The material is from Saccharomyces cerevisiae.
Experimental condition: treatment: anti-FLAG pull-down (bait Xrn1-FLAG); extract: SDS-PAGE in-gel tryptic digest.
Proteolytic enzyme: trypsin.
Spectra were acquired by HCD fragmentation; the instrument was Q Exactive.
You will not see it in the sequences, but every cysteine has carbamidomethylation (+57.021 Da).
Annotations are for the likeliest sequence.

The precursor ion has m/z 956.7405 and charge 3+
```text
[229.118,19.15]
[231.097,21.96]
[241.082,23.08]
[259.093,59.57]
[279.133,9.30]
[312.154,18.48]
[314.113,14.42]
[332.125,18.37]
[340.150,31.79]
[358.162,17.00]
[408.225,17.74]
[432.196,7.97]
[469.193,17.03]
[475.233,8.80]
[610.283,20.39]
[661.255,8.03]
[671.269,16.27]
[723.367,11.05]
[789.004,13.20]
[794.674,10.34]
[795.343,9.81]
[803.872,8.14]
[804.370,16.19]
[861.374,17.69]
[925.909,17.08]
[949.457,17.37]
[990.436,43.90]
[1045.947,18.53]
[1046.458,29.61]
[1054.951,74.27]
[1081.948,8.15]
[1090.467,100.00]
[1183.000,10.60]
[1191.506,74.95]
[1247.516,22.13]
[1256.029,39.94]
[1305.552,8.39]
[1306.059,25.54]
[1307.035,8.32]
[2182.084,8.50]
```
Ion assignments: 408.23 is y3, 610.28 is y5, 723.37 is y6, 949.46 is y8, 475.23 is y8^2, 803.87 is y13^2, 925.91 is y15^2, 990.44 is y16^2, 1054.95 is y17^2, 1090.47 is y18^2, 1191.51 is y19^2, 1256.03 is y20^2, 1305.55 is y21^2, 259.09 is b2, 358.16 is b3, 1045.95 is y17-18^2, 1081.95 is y18-17^2, 1183.00 is y19-17^2, 1247.52 is y20-17^2, 241.08 is b2-18, 340.15 is b3-18, 469.19 is b4-18, 671.27 is b5-18, 231.10 is a2, 229.12 is int. EV, 314.11 is int. EW[+15.9949]-18, 332.13 is int. EW[+15.9949], 1046.46 is y17-18^2+i, 1306.06 is y21^2+i
Best candidate: EEVEW[+15.9949]AEEEDEQDREPEISDFNK - 0.90
Theoretical neutral mass: 2867.1893 Da | Error: +3.6 ppm | Explained intensity: 86% | Cleavages seen: 12 of 22 | Source protein: RNA polymerase-associated protein RTF1 (RTF1, P53064) | Position in protein: 224-246 | Order not shown by the fragments: E9-D10, E11-E15, P16-E17, S19-D20, F21-K23